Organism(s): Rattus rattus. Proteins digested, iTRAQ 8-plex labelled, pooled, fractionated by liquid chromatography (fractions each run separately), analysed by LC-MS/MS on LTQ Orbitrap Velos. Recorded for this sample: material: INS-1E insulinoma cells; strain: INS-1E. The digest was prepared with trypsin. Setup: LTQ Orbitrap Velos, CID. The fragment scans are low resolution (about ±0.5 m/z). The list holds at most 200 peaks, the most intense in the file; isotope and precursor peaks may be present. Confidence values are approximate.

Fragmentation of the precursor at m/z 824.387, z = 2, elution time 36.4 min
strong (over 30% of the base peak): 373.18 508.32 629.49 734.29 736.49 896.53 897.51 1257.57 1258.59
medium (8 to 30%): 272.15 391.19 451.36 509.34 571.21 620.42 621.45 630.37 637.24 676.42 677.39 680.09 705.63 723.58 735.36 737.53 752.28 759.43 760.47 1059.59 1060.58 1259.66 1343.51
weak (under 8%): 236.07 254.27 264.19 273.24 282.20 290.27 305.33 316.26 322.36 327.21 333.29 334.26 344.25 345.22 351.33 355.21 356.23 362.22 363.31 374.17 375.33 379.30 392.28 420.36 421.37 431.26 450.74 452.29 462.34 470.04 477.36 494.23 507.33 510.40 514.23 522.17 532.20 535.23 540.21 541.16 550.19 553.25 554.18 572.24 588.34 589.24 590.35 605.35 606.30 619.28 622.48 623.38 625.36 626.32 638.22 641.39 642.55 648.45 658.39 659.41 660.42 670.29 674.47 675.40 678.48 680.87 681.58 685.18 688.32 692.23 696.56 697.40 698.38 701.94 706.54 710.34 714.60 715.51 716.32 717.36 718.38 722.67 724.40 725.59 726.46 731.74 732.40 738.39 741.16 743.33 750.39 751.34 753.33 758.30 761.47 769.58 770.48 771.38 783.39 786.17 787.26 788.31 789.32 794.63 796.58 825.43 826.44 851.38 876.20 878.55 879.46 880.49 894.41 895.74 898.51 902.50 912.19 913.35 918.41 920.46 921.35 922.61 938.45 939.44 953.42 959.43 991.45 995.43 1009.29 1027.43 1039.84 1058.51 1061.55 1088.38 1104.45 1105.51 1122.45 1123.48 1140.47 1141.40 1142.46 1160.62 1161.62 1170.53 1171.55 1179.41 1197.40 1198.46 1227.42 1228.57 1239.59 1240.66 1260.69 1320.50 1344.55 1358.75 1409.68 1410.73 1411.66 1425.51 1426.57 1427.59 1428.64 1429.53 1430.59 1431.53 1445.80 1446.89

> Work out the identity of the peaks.
451.36 y1 +K[iTRAQ8plex], 508.32 y2 +G, 621.45 y3 +L, 736.49 y4 +D, 896.53 y5 +C[Carbamidomethyl], 1059.59 y6 +Y, 1160.62 y7 +T, 1257.57 y8 +P, 629.49 y8++, 680.09 y9++ +T, 723.58 y10++ +S, 391.19 b3 +[Acetyl]-C[Carbamidomethyl]ST, 589.24 b5 +PT, 752.28 b6 +Y, 1140.47 b9 +C[Carbamidomethyl]DL, 1197.40 b10 +G, 878.55 y5-H2O, 879.46 y5-NH3, 1239.59 y8-H2O, 620.42 y8-H2O++, 272.15 b2-H2O, 373.18 b3-H2O, 571.21 b5-H2O, 734.29 b6-H2O, 1122.45 b9-H2O, 392.28 b3 isotope, 452.29 y1 isotope, 509.34 y2 isotope, 572.24 b5-H2O isotope, 590.35 b5 isotope, 622.48 y3 isotope, 735.36 b6-H2O isotope, 737.53 y4 isotope, 753.33 b6 isotope, 880.49 y5-NH3 isotope, 897.51 y5 isotope, 1060.58 y6 isotope, 1123.48 b9-H2O isotope, 1161.62 y7 isotope, 1198.46 b10 isotope, 1258.59 y8 isotope

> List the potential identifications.
[Acetyl]-C[Carbamidomethyl]STPTYC[Carbamidomethyl]DLGK[iTRAQ8plex]
Reliability: secure
Other candidates: none close

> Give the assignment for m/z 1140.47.
The ion b9 gives the peak at m/z 1140.47; it corresponds to the first 9 residues (CSTPTYCDL), charge 1+.